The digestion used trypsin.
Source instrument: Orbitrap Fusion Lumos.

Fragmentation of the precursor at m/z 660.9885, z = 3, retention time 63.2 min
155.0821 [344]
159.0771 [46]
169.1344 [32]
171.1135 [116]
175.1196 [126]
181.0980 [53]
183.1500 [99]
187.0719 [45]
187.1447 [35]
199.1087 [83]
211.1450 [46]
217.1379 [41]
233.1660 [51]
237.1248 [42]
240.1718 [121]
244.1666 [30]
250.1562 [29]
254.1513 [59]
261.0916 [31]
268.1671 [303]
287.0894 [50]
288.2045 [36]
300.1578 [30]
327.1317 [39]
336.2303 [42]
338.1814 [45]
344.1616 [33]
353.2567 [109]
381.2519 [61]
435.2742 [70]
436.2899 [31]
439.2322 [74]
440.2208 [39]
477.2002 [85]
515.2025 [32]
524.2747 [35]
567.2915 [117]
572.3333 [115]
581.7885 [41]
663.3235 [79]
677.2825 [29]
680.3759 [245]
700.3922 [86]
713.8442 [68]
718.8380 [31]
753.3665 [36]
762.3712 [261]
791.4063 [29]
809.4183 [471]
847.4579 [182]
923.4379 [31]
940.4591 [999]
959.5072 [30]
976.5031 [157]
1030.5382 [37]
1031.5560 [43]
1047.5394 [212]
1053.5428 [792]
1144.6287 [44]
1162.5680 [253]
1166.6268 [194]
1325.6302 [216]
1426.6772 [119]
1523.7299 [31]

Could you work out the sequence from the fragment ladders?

The precursor, m/z 660.9885 with charge state 3+, has neutral mass 1979.944 Da.

y ions, from the C-terminus, starting at water plus a proton (19.018):
y1 175.1196: +156.1018 = R
y2 288.2045: +113.0849 = L/I
y3 435.2742: +147.0697 = F
y4 572.3333: +137.0591 = H
y5 700.3922: +128.0589 = Q
y6 847.4579: +147.0657 = F
y7 976.5031: +129.0452 = E
y8 1047.5394: +71.0363 = A
y9 1162.5680: +115.0286 = D
y10 1325.6302: +163.0622 = Y
y11 1426.6772: +101.0470 = T
y12 1523.7299: +97.0527 = P
Between the last y ion and the whole peptide (MH+): 457.22 = unidentified residues

The steps fix [gap 457.22]PTYDAEFQHFLR, where a mass stands for residues that they leave open. L = Leu or Ile.

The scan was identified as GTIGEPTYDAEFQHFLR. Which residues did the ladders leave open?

457.22: GTIGE, 457.217 by calculation
Total: 1979.938 Da calculated, 1979.944 Da from the precursor.

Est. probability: 0.99
Labelled peaks: 159.0771 (b2), 175.1196 (y1), 244.1666 (a3), 254.1513 (b3-H2O), 288.2045 (y2), 300.1578 (int(IGE)), 435.2742 (y3), 440.2208 (b5-H2O), 477.2002 (int(PTYD)), 524.2747 (y8++), 572.3333 (y4), 581.7885 (y9++), 663.3235 (y10++), 677.2825 (int(PTYDAE)), 700.3922 (y5), 713.8442 (y11++), 753.3665 (y12-H2O++), 762.3712 (y12++), 847.4579 (y6), 976.5031 (y7), 1047.5394 (y8), 1162.5680 (y9), 1325.6302 (y10), 1426.6772 (y11), 1523.7299 (y12)
Probable second peptide in the scan: GPILMELQTYR (2+), giving 155.0821 (b2), 268.1671 (b3), 338.1814 (y2), 381.2519 (b4), 439.2322 (y3), 567.2915 (y4), 680.3759 (y5), 809.4183 (y6), 940.4591 (y7), 1053.5428 (y8), 1166.6268 (y9)